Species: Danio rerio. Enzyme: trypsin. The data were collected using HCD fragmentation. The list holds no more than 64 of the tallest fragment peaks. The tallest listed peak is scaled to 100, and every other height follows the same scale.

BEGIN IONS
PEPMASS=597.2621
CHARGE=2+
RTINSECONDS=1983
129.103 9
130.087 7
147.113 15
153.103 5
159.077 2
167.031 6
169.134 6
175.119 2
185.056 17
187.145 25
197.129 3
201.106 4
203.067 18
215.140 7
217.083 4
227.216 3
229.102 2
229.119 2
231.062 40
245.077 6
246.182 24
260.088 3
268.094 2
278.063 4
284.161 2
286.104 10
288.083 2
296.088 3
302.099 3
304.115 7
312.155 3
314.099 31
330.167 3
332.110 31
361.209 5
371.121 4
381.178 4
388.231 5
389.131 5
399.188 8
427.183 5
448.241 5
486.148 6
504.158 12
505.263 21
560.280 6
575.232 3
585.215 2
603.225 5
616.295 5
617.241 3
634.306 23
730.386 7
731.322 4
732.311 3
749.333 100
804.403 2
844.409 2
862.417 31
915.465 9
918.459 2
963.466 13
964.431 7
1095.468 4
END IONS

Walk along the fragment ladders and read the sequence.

Precursor neutral mass is 1192.510 Da (m/z 597.2621, charge state 2+).

Reading the y ions from the C-terminus, with water plus a proton (19.018) as the start:
y1 147.113: +128.095 = K
y2 246.182: +99.069 = V
y3 361.209: +115.027 = D
y4 448.241: +87.032 = S
y5 505.263: +57.022 = G
y6 634.306: +129.043 = E
y7 749.333: +115.027 = D
y8 862.417: +113.084 = L/I
y9 963.466: +101.049 = T
Subtract the last y ion from the whole peptide (MH+): 230.05 = a mass that would fit D + D

b ladder, read from the N-terminal end, beginning with a proton (1.007):
b2 231.062: +230.055 = a mass that would fit D + D
b3 332.110: +101.048 = T

Result: [230.055]TLDEGSDVK, incomplete where a mass is shown. Leu and Ile weigh the same, so both are written L.

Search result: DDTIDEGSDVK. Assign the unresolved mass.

DD weighs 230.054, for the gap of 230.055.
Calculated mass 1192.510 Da; observed 1192.510 Da.

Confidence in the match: 99%
Assigned peaks: 749.333 (y7), 231.062 (b2), 314.099 (b3-18), 332.110 (b3), 862.417 (y8), 187.145 (internal TI-28), 246.182 (y2), 634.306 (y6), 505.263 (y5), 203.067 (a2), 147.113 (y1), 963.466 (y9), 129.103 (y1-18), 215.140 (internal TI), 304.115 (a3), 130.087 (y1-17), 245.077 (internal DE), 361.209 (y3), 616.295 (y6-18), 427.183 (b4-18), 448.241 (y4), 389.131 (internal DEGS), 731.322 (y7-18), 217.083 (internal DT), 312.155 (internal DTI-18), 260.088 (internal GSD), 197.129 (internal TI-18), 302.099 (internal DEG), 330.167 (internal DTI), 732.311 (y7-17), 844.409 (y8-18), 229.119 (internal ID)